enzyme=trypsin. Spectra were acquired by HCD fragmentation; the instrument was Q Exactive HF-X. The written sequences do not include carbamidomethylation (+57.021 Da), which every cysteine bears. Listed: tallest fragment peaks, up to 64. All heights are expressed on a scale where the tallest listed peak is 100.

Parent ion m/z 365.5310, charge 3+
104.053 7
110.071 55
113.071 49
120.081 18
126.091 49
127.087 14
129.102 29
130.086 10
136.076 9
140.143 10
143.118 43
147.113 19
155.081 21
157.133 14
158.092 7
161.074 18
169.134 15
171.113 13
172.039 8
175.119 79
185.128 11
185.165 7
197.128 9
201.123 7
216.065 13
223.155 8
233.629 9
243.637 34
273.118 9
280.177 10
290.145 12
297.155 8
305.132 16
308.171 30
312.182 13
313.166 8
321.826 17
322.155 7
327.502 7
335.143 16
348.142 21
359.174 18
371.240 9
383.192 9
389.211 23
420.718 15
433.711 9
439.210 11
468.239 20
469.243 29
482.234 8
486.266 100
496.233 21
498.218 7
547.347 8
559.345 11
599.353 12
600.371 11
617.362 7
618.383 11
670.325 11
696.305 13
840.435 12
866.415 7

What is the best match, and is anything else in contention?
* GMK[Acetyl]HIPVDR | firm, 99%

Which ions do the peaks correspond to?
* 104.053 = M immonium
* 110.071 = H immonium
* 126.091 = K(ac)-NH3 immonium
* 143.118 = K(ac) immonium
* 158.092 = y1-NH3+
* 161.074 = a2+
* 175.119 = y1+
* 243.637 = y4++
* 273.118 = y2-NH3+
* 290.145 = y2+
* 359.174 = b3+
* 389.211 = y3+
* 439.210 = internal MK[Acetyl]H
* 468.239 = a4+
* 469.243 = y4-NH3+
* 486.266 = y4+
* 496.233 = b4+
* 599.353 = y5+

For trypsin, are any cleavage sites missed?
No missed sites.

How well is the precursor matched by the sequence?
The mass error is +0.8 ppm, as the calculated m/z is 365.5307.